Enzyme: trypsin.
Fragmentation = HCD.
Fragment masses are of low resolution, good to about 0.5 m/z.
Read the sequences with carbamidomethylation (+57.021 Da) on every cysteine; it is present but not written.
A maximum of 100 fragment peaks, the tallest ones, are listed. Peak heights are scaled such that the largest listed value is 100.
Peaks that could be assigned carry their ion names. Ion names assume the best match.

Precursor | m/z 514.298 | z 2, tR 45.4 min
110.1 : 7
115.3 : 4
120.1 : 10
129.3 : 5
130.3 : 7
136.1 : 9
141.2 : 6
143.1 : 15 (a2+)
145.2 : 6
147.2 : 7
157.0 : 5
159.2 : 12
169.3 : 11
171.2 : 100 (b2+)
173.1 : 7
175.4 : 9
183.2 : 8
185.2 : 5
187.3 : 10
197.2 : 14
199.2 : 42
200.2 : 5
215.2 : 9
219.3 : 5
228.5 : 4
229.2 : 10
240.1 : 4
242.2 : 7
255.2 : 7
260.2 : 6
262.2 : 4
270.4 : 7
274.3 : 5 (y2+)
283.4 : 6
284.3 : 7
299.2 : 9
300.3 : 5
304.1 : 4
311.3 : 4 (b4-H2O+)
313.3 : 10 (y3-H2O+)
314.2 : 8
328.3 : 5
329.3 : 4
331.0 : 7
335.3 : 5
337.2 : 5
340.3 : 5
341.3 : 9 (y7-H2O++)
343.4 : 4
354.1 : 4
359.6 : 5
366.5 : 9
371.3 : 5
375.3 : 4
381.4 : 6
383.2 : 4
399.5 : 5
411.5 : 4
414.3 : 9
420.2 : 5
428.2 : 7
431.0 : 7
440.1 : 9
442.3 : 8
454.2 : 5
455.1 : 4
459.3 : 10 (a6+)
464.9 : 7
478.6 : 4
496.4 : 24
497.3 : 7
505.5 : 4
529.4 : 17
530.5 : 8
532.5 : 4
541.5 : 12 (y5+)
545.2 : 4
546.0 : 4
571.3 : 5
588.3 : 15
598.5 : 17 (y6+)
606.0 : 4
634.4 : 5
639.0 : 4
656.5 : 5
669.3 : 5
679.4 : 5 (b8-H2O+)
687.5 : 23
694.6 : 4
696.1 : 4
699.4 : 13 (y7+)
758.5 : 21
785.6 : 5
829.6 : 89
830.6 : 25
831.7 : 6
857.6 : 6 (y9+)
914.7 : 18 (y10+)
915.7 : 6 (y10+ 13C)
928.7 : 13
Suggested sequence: LGGTTGPLGVR
Estimated probability: 99%
Modified residues: none; Explained intensity: 23%; Bond coverage: 6 of 10; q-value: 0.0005; Species: Deinococcus radiodurans